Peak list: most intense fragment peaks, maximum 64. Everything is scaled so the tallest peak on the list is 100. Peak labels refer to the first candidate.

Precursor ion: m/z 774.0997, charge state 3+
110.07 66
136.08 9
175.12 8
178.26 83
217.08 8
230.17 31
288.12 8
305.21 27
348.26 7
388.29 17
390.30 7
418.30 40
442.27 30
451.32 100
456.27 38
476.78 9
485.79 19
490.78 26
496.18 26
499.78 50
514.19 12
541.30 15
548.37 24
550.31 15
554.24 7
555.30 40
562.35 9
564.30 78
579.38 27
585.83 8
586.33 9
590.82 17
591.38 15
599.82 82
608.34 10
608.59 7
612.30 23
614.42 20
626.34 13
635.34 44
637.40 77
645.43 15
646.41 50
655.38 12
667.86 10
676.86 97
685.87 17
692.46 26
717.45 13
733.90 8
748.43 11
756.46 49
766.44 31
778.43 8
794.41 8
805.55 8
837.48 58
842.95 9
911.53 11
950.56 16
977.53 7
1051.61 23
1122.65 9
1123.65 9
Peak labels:
- y1+ +K(+304.21), 451.32
- y2+ +W, 637.40
- y3+ +E, 766.44
- y4+ +A, 837.48
- y5+ +I, 950.56
- y6+ +T, 1051.61
- y7+ +A, 1122.65
- b1+ +(+304.21)-L, 418.30
- b3+ +ID, 646.41
- b4+ +A, 717.45
- b6+ +GH, 911.53
- b6++, 456.27
- b7++ +S, 499.78
- b8++ +E, 564.30
- b9++ +A, 599.82
- b10++ +A, 635.34
- b11++ +T, 685.87
- y3-H2O+, 748.43
- b5-H2O+, 756.46
- b7-H2O++, 490.78
- b8-H2O++, 555.30
- b9-H2O++, 590.82
- b10-H2O++, 626.34
- b11-H2O++, 676.86
- a1+, 390.30
- int SE, 217.08
- int SEA, 288.12
- immonium H, 110.07
- tag ion, 305.21
- y7+ M+1, 1123.65
Potential peptides:
#1 (+304.21)-LIDAGHSEAATIAEWK(+304.21) [0.99]
Modified residues: a TMTpro tag on the N-terminus and a TMTpro tag on K16
Molecular formula: C92[13C]14H168N22[15N]4O31
Mass error: +2.3 ppm
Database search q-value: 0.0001
Protein: Spectrin beta chain, erythrocytic (Sptb, P15508)
Species: Mus musculus
Neutral mass: 2319.277 Da
Stretches of unproven order: I2-D3, G5-H6

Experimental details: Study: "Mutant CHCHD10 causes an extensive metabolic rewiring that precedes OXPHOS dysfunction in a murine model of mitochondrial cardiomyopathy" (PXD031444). In terms of species, the sample is from Mus musculus. The sample: material: heart. The peptides come from proteins digested with trypsin. Fragment spectra were generated by HCD and measured on Orbitrap Fusion Lumos.